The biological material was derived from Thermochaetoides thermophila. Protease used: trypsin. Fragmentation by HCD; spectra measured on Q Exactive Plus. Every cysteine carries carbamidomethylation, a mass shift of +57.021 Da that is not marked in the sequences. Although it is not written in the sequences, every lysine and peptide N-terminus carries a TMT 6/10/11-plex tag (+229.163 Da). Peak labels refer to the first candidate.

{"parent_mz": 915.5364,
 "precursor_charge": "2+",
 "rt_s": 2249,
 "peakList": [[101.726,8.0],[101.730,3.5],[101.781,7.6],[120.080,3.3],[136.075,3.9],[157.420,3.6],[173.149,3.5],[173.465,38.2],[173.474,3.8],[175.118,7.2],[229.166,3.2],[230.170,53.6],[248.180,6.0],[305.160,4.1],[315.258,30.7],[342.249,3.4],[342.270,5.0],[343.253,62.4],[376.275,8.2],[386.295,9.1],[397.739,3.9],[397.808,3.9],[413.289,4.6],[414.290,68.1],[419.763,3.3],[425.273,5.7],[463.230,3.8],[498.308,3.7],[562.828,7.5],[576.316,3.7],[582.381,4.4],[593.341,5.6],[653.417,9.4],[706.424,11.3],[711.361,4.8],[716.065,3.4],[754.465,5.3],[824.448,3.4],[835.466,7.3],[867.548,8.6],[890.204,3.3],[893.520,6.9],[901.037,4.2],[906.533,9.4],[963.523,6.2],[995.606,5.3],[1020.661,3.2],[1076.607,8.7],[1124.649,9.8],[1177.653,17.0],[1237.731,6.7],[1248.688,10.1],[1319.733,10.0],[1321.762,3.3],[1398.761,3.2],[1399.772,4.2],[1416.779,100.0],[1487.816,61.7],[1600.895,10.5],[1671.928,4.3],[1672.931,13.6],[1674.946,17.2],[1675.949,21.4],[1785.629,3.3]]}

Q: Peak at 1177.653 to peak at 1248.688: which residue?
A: The gap equals 71.035 and corresponds to alanine (A), which has a residue mass of 71.037.

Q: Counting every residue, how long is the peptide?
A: Length: 15 residues.

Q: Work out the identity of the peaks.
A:
1416.779,y13
414.290,b2
343.253,b1
1487.816,y14
230.170,intact tag
315.258,a1
1177.653,y10
706.424,y6
1248.688,y11
1319.733,y12
1124.649,b9
906.533,precursor-H2O²⁺
653.417,b5
386.295,a2
1076.607,y9
867.548,b7
835.466,y7
175.118,y1
1237.731,b10
963.523,y8
593.341,y5
995.606,b8
754.465,b6
582.381,b4
1399.772,y13-H2O isotope
305.160,y2-NH3
463.230,y4-NH3
576.316,y5-NH3
120.080,imm F
1398.761,y13-H2O

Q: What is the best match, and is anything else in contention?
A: IAPAATLQEILSAFR
Confidence: 99%
Could also be: none in contention

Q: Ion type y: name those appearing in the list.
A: y1, y5, y6, y7, y8, y9, y10, y11, y12, y13 and y14.

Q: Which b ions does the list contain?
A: b1, b2, b4, b5, b6, b7, b8, b9 and b10.